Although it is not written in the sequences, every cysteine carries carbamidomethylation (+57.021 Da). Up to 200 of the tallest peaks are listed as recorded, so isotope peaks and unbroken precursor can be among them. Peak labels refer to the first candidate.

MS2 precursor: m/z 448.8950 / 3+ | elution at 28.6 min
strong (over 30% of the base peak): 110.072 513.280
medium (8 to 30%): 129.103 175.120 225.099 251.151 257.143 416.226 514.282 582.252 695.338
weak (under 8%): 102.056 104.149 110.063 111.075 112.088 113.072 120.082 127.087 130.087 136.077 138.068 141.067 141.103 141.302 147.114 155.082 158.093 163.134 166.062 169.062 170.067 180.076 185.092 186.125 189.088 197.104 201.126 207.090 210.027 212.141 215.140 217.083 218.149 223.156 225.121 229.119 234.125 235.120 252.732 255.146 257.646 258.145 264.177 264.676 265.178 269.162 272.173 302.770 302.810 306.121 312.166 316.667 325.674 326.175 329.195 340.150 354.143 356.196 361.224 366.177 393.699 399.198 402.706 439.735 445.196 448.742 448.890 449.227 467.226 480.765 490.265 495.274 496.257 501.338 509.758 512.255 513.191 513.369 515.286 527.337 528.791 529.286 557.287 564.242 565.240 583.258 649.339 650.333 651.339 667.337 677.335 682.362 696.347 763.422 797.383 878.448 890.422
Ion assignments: y1 (175.120), y2 (272.173), y3 (329.195), y4 (416.226), y5 (513.280), y5^2 (257.143), y6 (650.333), y6^2 (325.674), y7 (763.422), y8 (878.448), y8^2 (439.735), b2 (225.099), b3 (354.143), b4 (467.226), b5 (582.252), b6 (695.338), y1-NH3 (158.093), y2-NH3 (255.146), y3-NH3 (312.166), y4-NH3 (399.198), y5-H2O (495.274), y5-NH3 (496.257), y6-H2O^2 (316.667), b2-H2O (207.090), b5-H2O (564.242), b6-H2O (677.335), a2 (197.104), int GP-CO (127.087), int GP (155.082), int PS (185.092), int SE-CO (189.088), int LD-CO (201.126), int SE (217.083), int LH-CO (223.156), int LD (229.119), int HP (235.120), int LH (251.151), int DLH (366.177), int SELD (445.196), imm. E (102.056), imm. H (110.072), imm. R-NH3 (112.088), imm. H 13C (111.075), y5^2 13C (257.646), y5^2 13C2 (258.145), y6^2 13C (326.175), y5 13C (514.282), y5 13C2 (515.286), b5-H2O 13C (565.240), b5 13C (583.258), y6 13C (651.339), b6 13C (696.347)
Peptide: HSELDLHPSGPR (confidence 0.99)
Modified residues: none
Calculated mass: 1343.6582 Da
Error: +3.7 ppm
Intensity explained: 76%
Bonds covered: 10 of 11
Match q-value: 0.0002
Order taken from the database: H1-S2

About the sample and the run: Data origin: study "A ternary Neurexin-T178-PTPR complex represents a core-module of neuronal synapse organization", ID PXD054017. Organisms in this study: Mus musculus and Rattus norvegicus. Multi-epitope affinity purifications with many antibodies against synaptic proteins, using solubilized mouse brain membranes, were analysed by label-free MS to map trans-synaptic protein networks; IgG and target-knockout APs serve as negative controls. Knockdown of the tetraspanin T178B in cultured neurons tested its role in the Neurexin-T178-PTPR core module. The digestion used trypsin. Fragmented using HCD.